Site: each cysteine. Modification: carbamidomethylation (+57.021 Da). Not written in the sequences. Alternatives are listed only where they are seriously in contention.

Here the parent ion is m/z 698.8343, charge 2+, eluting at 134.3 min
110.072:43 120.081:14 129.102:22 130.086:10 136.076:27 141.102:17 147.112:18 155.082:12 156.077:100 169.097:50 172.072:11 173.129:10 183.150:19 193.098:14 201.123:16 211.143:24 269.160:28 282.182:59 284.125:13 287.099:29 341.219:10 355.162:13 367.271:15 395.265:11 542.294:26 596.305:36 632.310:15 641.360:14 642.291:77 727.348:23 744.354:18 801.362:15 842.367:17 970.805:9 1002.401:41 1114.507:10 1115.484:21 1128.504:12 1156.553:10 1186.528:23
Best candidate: IPAICDMPTELH
Chance of being right: 99%
Mods: only the fixed ones | Elemental formula: C60H97N15O19S2 | Theoretical neutral mass: 1395.6527 Da | Mass error: +1.0 ppm | Share of listed intensity explained: 66% | Bonds covered: 9 of 11 | Protein: Aldehyde oxidase (AOX1, Q06278) | Location: 1238-1249 | Species: Homo sapiens | Order not shown by the fragments: P8-E10
Marked peaks:
110.072  imm(H)
141.102  int(PA-CO)
156.077  y1+
169.097  int(PA)
183.150  a2+
211.143  b2+
269.160  y2+
282.182  b3+
367.271  a4+
395.265  b4+
596.305  y5+
642.291  y11++
727.348  y6+
801.362  b7+
842.367  y7+
1002.401  y8+
1115.484  y9+
1128.504  b10+
1186.528  y10+

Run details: Species: Homo sapiens. Conditions of this sample: method: Q Exactive, LC-MS/MS. Fragmentation = HCD.